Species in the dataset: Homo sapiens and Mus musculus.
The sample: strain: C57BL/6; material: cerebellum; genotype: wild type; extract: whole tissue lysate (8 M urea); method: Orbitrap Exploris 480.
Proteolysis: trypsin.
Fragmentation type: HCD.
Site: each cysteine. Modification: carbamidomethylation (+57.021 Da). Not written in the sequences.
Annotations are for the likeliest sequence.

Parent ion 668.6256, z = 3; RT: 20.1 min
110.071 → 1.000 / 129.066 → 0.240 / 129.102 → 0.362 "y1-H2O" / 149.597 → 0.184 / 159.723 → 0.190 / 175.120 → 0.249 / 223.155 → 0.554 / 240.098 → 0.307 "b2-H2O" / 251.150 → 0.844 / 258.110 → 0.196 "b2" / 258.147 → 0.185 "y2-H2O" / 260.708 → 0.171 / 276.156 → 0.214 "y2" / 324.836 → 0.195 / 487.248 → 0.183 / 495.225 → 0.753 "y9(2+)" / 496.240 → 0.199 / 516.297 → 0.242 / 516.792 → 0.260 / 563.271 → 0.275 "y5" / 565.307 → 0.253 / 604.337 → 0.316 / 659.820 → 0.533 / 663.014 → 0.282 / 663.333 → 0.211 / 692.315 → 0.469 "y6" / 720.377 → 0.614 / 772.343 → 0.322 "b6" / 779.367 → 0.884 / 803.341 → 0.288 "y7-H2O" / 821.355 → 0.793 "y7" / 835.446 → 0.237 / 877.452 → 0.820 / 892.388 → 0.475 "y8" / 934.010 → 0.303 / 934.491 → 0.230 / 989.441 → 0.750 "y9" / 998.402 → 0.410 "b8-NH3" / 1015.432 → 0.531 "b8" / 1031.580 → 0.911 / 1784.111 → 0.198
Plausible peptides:
1) [+42.0106]-SQKQEEENPAEETGEEK, probability 99%
Modified residues: acetylation on the N-terminus
Calculated monoisotopic mass: 2002.8603 Da
Matched intensity: 38%
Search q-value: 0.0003
Observed mass: 2002.855 Da